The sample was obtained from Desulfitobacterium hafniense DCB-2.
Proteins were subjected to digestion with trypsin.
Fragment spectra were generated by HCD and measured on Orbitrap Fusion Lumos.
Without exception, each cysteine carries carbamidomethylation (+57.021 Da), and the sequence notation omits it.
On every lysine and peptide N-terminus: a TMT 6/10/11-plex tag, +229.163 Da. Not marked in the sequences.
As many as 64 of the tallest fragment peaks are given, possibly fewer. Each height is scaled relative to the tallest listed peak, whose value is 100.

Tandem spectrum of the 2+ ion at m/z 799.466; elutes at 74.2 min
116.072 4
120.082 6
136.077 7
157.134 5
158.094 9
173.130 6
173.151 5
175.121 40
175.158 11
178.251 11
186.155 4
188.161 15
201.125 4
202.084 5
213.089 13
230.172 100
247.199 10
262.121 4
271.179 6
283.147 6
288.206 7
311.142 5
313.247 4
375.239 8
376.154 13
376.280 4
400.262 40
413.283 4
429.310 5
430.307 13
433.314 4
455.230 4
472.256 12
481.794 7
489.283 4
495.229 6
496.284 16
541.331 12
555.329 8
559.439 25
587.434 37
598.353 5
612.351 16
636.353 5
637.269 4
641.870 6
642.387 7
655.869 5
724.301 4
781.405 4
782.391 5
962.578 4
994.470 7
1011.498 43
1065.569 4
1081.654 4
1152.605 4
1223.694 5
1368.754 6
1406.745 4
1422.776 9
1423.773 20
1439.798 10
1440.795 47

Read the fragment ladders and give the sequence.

Charge 2+ and m/z 799.466 put the neutral mass of the precursor at 1596.917 Da.

We read the y series from the C-terminus, starting from water plus a proton (19.018):
y1 175.121: +156.103 = R
y2 288.206: +113.085 = L/I
y3 375.239: +87.033 = S
y4 489.283: +114.044 = N
y5 636.353: +147.070 = F
y? 1011.498: +375.145 = a gap, left open
Step from the last y ion to MH+: 586.43 = K(+229.16) with the terminal +229.16

With a proton (1.007) as the starting point, the b ladder from the N-terminus reads:
b1 587.434: +586.427 = K(+229.16) with the terminal +229.16
b? 962.578: +375.144 = a gap, left open
b? 1223.694: +261.116 = a gap that may be F + N (this step gives no order)
From the end of the b ladder to the whole peptide (MH+, less water): 356.22 = a gap, left open

Sequence with mass gaps: K(375.144 Da)FNSLR. Leu and Ile weigh the same, so both are written L.

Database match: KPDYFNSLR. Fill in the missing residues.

375.144 Da is PDY, whose residues add up to 375.143.
The whole peptide comes to 1596.903 Da, against 1596.917 measured.

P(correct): 99%
Identified fragments:
ion	m/z
F immonium	120.082
Y immonium	136.077
y1-NH3	158.094
internal-SL-CO	173.130
y1	175.121
internal-SL	201.125
internal-NS	202.084
internal-PD	213.089
cleaved tag	230.172
internal-FN	262.121
y2-NH3	271.179
internal-YF-CO	283.147
y2	288.206
internal-YF	311.142
y3	375.239
internal-PDY	376.154
y4-NH3	472.256
b4²⁺	481.794
y4	489.283
b5²⁺	555.329
a1	559.439
b1	587.434
b6²⁺	612.351
y5	636.353
internal-PDYFN	637.269
b7²⁺	655.869
internal-PDYFNS	724.301
y6-H2O	781.405
y6-NH3	782.391
b4	962.578
y8-NH3	994.470
y8	1011.498
b6	1223.694